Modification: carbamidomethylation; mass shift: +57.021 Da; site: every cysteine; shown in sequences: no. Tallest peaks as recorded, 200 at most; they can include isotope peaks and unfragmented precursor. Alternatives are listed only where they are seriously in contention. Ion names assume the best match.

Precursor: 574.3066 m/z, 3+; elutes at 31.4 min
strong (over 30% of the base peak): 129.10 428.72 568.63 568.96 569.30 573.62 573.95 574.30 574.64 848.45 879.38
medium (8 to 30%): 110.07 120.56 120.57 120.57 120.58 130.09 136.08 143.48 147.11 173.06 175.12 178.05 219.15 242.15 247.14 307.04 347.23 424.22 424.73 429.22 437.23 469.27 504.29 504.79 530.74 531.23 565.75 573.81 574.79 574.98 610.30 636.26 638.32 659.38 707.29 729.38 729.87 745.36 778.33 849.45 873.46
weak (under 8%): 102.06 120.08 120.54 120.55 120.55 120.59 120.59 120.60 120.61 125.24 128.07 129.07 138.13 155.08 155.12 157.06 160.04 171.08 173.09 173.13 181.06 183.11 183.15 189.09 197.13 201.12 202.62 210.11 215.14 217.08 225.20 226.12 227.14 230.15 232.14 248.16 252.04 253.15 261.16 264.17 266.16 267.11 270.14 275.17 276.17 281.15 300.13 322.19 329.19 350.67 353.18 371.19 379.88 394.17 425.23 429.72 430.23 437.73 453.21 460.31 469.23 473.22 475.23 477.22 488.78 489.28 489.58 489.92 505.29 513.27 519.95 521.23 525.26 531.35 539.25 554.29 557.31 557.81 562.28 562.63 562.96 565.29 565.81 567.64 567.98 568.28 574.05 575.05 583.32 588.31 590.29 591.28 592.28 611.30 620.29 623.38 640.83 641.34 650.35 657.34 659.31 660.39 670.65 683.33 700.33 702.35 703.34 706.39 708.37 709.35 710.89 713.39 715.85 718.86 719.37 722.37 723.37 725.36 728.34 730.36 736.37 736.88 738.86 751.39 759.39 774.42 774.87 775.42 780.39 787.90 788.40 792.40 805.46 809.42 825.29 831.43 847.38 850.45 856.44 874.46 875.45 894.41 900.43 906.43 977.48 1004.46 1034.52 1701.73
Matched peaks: nothing assigned
Interpretation: no confident match
Precursor neutral mass: 1719.898 Da

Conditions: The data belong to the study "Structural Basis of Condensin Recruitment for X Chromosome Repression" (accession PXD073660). In terms of species, the sample is from Caenorhabditis elegans. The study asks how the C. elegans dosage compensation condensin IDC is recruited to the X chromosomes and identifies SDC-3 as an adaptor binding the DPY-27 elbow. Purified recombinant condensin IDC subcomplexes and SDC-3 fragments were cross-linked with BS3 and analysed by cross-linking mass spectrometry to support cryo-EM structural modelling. Enzyme used for proteolysis: trypsin. MS/MS acquired on Orbitrap Ascend.